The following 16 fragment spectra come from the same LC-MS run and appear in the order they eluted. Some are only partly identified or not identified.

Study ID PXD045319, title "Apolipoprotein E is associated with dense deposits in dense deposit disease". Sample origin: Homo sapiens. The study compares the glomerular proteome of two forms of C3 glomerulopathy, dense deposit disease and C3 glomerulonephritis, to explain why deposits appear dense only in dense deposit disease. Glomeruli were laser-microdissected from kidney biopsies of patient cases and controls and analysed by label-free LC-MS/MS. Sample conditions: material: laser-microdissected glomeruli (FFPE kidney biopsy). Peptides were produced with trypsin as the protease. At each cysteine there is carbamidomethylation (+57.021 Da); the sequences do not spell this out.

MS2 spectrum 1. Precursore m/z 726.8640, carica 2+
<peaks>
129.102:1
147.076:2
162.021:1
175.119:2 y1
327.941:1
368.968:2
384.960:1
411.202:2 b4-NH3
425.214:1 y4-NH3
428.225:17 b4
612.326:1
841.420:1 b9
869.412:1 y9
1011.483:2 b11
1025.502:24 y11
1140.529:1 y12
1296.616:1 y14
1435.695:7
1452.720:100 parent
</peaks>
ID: RGVDGVP(ox)GSP(ox)GPP(ox)GR
Chance of being right: 65%
Alternative assignments: none close

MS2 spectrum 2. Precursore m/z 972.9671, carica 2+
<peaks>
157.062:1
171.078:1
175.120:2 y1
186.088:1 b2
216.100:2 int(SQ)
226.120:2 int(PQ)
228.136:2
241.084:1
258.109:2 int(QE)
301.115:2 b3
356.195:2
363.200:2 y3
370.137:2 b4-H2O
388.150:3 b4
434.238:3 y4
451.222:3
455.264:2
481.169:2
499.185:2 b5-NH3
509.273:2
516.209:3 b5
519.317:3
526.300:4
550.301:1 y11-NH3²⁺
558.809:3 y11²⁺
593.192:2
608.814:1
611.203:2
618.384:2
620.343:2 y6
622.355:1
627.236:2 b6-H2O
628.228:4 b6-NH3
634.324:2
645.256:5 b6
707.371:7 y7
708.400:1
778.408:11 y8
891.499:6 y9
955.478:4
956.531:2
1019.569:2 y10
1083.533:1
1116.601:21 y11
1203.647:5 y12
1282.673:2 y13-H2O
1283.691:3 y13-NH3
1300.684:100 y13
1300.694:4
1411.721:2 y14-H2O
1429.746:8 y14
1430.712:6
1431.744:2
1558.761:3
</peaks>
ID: ANN(deam)SQEPSPQLASSVASTR
Chance of being right: 85%
Alternative assignments: AN(deam)NSQEPSPQLASSVASTR, probability 10%

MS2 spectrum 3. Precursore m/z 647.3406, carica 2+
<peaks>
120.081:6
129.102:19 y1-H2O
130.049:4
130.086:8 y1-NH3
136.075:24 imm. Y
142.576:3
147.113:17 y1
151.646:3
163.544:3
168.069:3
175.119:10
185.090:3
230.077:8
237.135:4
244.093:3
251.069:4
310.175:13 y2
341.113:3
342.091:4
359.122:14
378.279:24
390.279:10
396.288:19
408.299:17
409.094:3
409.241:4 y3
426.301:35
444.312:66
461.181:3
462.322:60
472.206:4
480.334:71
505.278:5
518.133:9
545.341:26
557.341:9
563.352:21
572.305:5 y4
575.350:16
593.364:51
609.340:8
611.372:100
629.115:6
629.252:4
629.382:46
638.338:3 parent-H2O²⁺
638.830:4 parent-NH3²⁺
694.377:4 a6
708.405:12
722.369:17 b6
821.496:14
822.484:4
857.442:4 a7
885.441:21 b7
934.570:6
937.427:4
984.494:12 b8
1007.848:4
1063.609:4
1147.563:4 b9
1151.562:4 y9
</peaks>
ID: K(me)ESYSIYVYK
Chance of being right: 30%
Alternative assignments: KE(me)SYSIYVYK, probability 5%

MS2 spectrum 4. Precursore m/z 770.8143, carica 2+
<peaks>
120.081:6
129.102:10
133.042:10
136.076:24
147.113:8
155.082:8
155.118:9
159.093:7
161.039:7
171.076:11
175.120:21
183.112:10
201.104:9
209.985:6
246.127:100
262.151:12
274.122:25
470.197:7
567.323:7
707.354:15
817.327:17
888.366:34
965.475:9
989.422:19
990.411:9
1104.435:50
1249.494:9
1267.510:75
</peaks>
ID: no confident match

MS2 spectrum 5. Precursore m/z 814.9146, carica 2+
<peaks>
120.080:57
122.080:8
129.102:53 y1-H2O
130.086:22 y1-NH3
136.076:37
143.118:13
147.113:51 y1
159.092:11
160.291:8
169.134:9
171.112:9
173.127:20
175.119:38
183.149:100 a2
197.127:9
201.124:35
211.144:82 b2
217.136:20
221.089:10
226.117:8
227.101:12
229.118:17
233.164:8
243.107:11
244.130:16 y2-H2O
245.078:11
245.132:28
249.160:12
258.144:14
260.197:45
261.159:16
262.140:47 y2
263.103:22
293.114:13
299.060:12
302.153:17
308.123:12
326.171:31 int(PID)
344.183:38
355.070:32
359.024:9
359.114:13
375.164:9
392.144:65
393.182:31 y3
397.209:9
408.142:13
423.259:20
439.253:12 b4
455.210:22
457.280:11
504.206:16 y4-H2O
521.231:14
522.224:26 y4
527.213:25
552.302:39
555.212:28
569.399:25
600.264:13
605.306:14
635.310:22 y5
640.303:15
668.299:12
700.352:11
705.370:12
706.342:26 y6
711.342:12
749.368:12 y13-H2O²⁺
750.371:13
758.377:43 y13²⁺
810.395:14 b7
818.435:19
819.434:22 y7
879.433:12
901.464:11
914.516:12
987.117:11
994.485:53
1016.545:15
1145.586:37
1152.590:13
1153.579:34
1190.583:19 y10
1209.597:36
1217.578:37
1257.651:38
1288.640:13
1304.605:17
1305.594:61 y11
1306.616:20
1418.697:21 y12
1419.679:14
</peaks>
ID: LPIDENQLALEMN(deam)K
Chance of being right: 99%
Alternative assignments: none close

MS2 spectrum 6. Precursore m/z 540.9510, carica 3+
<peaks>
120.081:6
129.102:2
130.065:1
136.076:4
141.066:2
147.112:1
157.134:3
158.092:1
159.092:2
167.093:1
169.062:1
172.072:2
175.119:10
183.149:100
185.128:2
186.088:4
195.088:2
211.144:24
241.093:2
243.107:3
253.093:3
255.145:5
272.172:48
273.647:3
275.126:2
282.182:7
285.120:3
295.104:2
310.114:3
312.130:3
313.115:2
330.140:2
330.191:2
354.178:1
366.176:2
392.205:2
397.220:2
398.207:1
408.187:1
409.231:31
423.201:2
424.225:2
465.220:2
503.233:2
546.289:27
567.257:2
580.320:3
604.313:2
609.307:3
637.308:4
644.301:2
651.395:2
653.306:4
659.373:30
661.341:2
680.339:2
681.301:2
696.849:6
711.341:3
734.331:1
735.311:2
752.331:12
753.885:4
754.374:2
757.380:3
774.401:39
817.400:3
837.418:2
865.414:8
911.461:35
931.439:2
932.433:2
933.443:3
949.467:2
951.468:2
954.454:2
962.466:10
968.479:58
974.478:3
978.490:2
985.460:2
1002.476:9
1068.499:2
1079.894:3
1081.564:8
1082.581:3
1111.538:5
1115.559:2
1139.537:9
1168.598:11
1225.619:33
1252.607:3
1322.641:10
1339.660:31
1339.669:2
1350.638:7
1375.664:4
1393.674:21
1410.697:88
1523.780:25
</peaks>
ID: unidentified

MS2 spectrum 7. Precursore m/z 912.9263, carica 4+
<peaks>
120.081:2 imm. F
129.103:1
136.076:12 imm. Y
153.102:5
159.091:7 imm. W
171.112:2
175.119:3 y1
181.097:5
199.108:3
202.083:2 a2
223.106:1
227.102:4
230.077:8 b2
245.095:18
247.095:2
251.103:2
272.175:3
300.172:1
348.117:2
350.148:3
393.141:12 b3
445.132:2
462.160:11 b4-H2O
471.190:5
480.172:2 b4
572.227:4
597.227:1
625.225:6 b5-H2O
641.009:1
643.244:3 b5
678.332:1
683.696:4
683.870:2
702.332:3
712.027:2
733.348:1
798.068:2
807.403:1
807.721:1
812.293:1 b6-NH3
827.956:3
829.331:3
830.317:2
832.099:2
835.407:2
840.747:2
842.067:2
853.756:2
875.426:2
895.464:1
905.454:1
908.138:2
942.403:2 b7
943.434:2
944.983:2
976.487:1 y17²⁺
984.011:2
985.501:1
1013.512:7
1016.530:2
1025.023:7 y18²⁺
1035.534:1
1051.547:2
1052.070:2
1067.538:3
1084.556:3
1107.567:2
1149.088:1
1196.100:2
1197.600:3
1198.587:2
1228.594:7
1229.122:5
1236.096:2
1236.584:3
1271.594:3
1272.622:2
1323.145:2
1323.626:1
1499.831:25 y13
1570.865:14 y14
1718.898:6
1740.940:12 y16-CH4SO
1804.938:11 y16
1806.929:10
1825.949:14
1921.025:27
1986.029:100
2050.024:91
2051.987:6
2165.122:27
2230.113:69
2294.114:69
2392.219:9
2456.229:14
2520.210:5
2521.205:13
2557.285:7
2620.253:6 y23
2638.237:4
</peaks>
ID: NDYSYWLSTPEPM(ox)PM(ox)SM(ox)APITGENIRPFISR
Chance of being right: 20%
Alternative assignments: NDYSYWLSTP(ox)EPMPM(ox)SM(ox)APITGENIRPFISR, probability 5%; NDYSYWLSTPEP(ox)MPM(ox)SM(ox)APITGENIRPFISR, probability 5%

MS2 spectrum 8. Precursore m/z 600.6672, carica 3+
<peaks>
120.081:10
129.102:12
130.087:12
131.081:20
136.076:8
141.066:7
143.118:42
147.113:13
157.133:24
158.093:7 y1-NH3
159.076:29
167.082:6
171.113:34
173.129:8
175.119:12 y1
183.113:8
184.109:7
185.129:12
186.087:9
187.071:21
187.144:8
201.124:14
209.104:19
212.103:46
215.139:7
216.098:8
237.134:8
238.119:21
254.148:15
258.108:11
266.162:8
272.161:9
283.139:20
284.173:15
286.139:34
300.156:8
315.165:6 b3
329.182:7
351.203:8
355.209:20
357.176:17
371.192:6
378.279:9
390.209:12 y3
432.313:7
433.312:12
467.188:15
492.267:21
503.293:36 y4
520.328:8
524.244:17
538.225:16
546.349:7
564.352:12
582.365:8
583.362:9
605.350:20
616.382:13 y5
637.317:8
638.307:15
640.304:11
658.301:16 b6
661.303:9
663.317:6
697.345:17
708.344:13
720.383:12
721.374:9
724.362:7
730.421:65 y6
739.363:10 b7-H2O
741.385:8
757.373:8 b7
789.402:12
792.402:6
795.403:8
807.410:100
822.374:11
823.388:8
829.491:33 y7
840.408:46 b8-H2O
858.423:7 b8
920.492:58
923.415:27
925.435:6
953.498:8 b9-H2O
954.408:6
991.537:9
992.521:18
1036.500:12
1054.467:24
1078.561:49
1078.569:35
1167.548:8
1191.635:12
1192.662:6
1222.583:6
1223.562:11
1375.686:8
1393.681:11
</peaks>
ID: TK(fo)GVDEVTIVNILTNR
Chance of being right: 55%
Alternative assignments: (fo)-TKGVDEVTIVNILTNR, probability 25%; T(fo)KGVDEVTIVNILTNR, probability 10%

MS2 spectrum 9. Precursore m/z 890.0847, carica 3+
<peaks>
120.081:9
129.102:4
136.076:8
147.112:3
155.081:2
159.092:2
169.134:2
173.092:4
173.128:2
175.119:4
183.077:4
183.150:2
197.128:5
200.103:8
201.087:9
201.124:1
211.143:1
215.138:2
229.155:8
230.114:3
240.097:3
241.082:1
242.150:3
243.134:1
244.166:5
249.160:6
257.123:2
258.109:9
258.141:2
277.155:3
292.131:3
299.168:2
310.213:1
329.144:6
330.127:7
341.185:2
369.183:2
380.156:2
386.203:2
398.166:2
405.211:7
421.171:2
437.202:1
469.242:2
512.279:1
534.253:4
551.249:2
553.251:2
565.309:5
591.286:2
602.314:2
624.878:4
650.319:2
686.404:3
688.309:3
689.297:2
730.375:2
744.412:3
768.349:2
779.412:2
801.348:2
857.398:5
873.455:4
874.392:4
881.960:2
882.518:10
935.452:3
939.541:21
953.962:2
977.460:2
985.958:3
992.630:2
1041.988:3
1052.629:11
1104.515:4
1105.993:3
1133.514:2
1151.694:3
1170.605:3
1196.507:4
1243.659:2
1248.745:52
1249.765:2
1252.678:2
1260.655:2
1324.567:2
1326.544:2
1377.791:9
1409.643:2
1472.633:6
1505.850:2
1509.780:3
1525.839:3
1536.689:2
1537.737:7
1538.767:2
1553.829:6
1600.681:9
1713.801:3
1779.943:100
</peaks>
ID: unidentified

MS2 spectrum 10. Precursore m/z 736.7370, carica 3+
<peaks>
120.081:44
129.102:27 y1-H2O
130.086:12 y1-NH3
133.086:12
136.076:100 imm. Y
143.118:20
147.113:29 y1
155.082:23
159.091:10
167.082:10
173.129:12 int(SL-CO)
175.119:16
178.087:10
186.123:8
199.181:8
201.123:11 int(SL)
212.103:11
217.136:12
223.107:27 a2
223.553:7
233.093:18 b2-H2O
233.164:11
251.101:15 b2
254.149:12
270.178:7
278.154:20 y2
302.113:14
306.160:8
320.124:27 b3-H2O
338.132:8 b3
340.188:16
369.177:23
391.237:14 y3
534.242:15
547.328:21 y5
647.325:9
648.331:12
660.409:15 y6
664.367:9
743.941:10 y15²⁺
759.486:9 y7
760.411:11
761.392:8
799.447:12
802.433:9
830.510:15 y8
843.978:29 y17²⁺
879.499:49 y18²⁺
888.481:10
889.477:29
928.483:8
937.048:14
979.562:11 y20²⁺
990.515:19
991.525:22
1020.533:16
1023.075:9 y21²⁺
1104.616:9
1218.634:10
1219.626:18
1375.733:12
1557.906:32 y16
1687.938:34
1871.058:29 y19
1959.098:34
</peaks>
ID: YSSLAEAASK(me)ADGLAVIGVLMK
Chance of being right: 70%
Alternative assignments: YSSLAEAASKAD(me)GLAVIGVLMK, probability 15%

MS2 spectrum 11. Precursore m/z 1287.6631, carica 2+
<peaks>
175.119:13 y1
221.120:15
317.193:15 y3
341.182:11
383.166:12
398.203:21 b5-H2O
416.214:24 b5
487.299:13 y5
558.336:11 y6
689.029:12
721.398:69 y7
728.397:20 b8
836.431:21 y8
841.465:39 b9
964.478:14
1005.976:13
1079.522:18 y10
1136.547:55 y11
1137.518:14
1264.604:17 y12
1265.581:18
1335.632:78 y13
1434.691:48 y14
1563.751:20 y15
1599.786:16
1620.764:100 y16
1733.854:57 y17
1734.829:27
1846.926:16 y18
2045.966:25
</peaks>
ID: AVSSAIAQLLGEVAQGNEN(deam)YAGIAAR
Chance of being right: 90%
Alternative assignments: AVSSAIAQLLGEVAQGN(deam)ENYAGIAAR, probability 5%

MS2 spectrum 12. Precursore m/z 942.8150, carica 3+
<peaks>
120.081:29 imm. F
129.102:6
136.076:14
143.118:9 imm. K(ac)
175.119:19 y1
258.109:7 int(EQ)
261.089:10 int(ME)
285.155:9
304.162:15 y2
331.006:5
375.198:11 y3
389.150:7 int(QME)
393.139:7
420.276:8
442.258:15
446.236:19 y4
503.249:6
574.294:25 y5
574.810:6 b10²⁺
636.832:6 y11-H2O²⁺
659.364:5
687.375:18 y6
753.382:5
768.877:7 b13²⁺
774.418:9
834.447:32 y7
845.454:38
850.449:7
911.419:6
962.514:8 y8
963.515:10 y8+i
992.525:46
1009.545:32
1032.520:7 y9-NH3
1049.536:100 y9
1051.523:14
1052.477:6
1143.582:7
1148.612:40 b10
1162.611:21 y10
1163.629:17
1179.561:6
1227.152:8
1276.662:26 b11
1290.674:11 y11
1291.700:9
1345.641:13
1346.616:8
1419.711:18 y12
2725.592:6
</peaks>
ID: KIQASTMAFK(ac)QMEQISQFLQAAER
Chance of being right: 90%
Alternative assignments: none close

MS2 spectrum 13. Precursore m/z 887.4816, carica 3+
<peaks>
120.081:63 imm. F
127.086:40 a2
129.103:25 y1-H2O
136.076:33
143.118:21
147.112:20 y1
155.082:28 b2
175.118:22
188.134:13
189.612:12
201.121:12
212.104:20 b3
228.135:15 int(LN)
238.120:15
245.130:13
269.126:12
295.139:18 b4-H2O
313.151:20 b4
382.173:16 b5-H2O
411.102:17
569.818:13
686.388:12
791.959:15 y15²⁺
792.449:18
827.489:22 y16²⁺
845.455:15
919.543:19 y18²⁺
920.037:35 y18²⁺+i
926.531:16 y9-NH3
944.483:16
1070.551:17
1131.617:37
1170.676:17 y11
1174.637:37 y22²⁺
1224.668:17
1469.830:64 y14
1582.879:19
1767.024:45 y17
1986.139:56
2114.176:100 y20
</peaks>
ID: GPGTSFEFALAIVEALNGK(me)EVAAQVK
Chance of being right: 25%
Alternative assignments: GPGTSFEFALAIVEALNGKE(me)VAAQVK, probability 5%

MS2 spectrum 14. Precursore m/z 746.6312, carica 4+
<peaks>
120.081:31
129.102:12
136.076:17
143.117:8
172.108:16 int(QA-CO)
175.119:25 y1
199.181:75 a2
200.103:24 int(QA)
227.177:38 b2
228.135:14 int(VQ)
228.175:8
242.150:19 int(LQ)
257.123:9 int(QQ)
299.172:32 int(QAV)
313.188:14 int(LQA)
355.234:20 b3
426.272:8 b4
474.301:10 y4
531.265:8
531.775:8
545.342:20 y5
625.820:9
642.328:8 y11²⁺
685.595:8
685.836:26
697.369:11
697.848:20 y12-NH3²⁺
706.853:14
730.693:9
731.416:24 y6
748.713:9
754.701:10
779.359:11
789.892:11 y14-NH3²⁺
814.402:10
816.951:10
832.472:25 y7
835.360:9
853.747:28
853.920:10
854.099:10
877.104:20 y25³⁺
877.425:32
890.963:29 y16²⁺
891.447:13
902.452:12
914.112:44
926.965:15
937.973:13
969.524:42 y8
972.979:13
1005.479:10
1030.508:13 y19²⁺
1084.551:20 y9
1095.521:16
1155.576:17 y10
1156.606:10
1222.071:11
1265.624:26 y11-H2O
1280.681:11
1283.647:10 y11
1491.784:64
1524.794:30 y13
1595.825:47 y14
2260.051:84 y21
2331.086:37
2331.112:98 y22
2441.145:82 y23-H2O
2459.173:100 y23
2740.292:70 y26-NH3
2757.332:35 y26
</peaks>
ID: ILQAVQAAEDAAGQALQQADHTWATVVR with a sodium ion in place of a proton (+21.982 Da) (unlocalised)
Chance of being right: 90%
Alternative assignments: none close

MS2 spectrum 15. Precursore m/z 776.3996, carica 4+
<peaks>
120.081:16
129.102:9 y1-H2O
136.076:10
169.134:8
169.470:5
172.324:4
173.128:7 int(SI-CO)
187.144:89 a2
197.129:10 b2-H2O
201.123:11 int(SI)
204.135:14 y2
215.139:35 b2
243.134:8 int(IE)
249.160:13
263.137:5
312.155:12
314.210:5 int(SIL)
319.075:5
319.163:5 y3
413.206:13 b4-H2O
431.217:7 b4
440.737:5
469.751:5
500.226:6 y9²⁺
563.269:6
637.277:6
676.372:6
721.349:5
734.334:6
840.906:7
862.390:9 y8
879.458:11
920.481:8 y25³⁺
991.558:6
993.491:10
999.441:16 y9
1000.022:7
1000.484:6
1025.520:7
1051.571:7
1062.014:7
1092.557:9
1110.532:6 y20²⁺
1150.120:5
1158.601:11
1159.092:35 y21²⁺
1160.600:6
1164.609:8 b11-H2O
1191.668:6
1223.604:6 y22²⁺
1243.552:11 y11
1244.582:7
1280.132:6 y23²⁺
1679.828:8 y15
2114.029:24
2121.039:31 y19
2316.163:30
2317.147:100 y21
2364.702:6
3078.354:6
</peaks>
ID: TIESILEPVAQ(deam)QISHLVIMHEEGEVDGK
Chance of being right: 50%
Alternative assignments: TIESILEPVAQQ(deam)ISHLVIMHEEGEVDGK, probability 30%

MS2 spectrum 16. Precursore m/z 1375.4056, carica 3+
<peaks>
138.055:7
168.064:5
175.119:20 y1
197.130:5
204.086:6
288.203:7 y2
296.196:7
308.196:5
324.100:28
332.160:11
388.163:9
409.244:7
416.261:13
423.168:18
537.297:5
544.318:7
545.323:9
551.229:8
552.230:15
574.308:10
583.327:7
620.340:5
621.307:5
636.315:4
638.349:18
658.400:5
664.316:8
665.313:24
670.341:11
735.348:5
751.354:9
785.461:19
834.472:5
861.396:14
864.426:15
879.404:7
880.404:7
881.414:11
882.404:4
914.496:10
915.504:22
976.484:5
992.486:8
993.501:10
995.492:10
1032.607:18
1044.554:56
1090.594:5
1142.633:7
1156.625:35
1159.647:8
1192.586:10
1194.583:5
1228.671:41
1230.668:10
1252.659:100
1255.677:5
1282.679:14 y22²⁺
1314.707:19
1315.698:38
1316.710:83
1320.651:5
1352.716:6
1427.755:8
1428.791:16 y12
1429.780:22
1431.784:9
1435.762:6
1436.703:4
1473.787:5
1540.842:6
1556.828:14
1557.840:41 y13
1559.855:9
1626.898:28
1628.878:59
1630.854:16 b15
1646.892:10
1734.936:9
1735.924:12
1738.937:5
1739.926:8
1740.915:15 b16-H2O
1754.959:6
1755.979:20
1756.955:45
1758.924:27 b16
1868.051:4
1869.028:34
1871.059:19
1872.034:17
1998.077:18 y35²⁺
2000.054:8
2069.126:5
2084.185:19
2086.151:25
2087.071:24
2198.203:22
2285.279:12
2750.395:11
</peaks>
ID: QITDNIFLTTAEVIAQQVSDKHLEEGRLYPPLNTIR picked at isotope +1
Chance of being right: 60%
Alternative assignments: none close